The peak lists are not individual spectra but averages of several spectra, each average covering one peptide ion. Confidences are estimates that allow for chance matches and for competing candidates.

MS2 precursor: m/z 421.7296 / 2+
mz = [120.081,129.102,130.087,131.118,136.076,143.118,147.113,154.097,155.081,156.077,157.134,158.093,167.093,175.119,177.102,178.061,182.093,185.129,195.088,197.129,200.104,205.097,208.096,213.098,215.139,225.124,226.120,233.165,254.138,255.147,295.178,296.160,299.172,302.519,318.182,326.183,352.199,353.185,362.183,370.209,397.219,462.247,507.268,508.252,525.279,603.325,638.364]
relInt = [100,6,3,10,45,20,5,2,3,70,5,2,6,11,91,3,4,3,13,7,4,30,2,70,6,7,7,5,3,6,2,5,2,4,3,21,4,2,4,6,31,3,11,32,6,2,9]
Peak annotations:
  156.08 y1 +H
  213.10 y2 +G
  326.18 y3 +L
  397.22 y4 +A
  525.28 y5 +Q
  638.36 y6 +L
  205.10 b2 +GF
  318.18 b3 +L
  195.09 y2-H2O
  508.25 y5-NH3
  177.10 a2
  157.13 int(AL-CO)
  185.13 int(AL)
  200.10 int(QA)
  370.21 int(QALG)
  120.08 imm F
Top hit: GFLQALGH [high, 99%]
Molecular formula: C39H59N11O10
Explained intensity: 71%
Cleavages seen: 6 of 7
Source protein: tRNA threonylcarbamoyladenosine biosynthesis protein TsaE (tsaE, P0AF67)
Location: 47-54
Order not shown by the fragments: G1-F2

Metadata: Source species: Escherichia coli. The data were collected using HCD fragmentation.